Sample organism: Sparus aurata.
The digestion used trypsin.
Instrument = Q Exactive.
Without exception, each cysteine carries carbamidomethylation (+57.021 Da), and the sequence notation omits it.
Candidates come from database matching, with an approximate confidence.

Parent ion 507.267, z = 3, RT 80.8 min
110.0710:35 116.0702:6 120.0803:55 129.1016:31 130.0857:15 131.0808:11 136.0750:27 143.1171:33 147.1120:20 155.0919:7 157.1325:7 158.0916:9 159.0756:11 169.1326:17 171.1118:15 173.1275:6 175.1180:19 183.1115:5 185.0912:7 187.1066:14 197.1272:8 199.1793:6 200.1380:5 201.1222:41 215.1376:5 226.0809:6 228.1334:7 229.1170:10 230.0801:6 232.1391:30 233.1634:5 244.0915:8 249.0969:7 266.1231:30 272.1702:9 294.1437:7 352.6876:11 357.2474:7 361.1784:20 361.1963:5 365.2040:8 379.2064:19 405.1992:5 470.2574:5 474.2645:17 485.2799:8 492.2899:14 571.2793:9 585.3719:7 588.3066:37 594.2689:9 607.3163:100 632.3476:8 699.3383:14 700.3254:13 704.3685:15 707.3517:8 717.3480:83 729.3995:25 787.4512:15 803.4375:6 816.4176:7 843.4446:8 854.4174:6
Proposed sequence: HQLIDPVENLEGR 0.99
Modifications: none; Formula: C65H106N20O22; Explained intensity: 59%; Bonds covered: 11 of 12; Observed mass: 1518.779 Da; Order not fixed by the main ion series: H1-Q2
Peak assignments: y1 at 175.1180 | y2 at 232.1391 | y3 at 361.1784 | y4 at 474.2645 | y5 at 588.3066 | y6 at 717.3480 | y7 at 816.4176 | b2 at 266.1231 | b3 at 379.2064 | b4 at 492.2899 | b5 at 607.3163 | b6 at 704.3685 | b6²⁺ at 352.6876 | b7 at 803.4375 | y1-NH3 at 158.0916 | y5-NH3 at 571.2793 | y6-H2O at 699.3383 | y6-NH3 at 700.3254 | b2-NH3 at 249.0969 | b3-H2O at 361.1963 | internal-PV-CO at 169.1326 | internal-PV at 197.1272 | internal-NL-CO at 200.1380 | internal-ID-CO at 201.1222 | internal-EN-H2O at 226.0809 | internal-NL at 228.1334 | internal-ID at 229.1170 | internal-EN at 244.0915 | internal-QLID at 470.2574 | imm H at 110.0710